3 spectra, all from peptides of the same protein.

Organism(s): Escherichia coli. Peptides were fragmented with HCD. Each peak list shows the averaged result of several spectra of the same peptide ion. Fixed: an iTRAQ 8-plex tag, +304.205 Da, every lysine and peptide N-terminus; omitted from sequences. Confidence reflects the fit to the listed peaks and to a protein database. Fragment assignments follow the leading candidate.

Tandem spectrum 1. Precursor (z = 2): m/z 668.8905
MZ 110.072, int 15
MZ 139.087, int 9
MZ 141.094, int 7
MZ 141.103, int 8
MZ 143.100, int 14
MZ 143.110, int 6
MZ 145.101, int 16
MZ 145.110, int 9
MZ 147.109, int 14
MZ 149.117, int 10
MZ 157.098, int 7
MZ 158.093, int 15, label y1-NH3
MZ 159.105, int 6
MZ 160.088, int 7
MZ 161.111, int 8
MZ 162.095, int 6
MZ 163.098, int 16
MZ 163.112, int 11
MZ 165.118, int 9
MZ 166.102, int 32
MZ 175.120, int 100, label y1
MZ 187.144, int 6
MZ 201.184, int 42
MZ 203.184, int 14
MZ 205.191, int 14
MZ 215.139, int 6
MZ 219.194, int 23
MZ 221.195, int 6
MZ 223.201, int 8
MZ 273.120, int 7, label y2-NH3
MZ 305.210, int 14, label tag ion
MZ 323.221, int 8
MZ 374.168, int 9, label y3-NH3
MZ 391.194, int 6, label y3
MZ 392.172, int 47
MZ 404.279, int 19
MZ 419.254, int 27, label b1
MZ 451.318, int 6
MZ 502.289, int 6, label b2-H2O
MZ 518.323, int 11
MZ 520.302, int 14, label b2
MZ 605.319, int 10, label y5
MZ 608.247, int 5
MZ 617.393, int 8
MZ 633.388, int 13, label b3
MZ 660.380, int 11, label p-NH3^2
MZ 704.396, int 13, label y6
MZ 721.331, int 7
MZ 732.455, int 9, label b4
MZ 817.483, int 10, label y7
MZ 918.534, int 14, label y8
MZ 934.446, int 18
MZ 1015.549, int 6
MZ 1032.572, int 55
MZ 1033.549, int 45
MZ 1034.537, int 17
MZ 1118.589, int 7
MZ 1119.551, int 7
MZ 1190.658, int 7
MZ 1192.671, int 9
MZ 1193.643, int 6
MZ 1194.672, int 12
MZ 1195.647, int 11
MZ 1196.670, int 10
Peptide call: NTIVTITDR
ID confidence: 99%

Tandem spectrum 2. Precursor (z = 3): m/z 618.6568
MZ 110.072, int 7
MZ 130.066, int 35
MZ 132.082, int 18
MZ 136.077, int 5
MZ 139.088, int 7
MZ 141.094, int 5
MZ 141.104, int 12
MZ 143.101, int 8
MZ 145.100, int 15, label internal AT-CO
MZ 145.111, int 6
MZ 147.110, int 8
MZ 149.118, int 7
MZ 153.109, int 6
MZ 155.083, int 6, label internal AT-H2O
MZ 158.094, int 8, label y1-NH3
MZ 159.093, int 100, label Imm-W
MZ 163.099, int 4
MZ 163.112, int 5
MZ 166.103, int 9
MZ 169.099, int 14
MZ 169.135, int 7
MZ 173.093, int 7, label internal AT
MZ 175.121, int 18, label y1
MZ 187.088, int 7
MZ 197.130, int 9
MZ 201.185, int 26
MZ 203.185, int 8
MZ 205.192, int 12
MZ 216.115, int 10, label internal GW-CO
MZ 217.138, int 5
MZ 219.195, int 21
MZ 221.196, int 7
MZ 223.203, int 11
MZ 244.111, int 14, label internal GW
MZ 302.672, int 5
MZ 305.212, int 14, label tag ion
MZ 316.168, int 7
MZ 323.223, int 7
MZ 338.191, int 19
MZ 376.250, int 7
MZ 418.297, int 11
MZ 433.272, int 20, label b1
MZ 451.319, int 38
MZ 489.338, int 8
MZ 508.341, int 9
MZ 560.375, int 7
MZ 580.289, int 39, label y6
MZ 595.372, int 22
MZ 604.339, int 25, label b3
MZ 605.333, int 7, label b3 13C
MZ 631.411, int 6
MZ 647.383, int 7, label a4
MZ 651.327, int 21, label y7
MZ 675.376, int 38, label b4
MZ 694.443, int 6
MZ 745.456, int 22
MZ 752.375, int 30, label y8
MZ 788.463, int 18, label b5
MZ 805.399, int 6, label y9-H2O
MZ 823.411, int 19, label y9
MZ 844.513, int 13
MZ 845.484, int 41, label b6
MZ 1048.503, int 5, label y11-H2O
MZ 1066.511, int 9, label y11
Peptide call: QGNALGWATAGGSGFR
ID confidence: 99%

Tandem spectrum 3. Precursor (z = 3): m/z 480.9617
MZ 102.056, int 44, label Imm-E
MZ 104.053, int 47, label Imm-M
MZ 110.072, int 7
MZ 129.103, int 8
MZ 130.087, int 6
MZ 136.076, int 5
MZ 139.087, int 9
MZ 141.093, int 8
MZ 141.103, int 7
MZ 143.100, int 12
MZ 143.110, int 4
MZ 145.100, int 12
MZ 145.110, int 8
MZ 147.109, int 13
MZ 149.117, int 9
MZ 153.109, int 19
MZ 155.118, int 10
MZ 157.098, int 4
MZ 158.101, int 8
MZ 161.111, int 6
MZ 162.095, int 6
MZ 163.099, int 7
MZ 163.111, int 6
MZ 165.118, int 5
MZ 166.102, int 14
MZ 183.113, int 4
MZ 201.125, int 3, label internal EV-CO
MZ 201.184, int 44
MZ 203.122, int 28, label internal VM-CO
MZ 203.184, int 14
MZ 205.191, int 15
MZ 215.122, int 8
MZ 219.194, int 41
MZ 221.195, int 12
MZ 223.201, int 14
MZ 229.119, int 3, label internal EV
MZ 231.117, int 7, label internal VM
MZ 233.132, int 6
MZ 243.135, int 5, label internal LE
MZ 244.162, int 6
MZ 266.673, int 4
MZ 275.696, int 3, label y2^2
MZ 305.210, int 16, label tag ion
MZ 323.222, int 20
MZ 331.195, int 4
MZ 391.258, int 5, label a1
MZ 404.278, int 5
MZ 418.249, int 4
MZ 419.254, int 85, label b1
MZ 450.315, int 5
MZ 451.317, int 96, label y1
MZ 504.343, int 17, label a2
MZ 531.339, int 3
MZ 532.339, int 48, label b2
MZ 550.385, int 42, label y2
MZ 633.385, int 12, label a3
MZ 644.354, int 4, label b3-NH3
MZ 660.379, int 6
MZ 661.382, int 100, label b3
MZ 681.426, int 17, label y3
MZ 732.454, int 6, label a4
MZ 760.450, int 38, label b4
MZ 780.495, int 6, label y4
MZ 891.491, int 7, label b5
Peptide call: NLEVMVK
ID confidence: 99%

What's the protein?
Small ribosomal subunit protein uS11 (rpsK, P0A7R9).

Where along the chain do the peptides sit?
NTIVTITDR (29-37), QGNALGWATAGGSGFR (38-53), NLEVMVK (81-87).

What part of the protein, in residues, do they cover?
Sequence coverage is 25% (32 of 129 residues).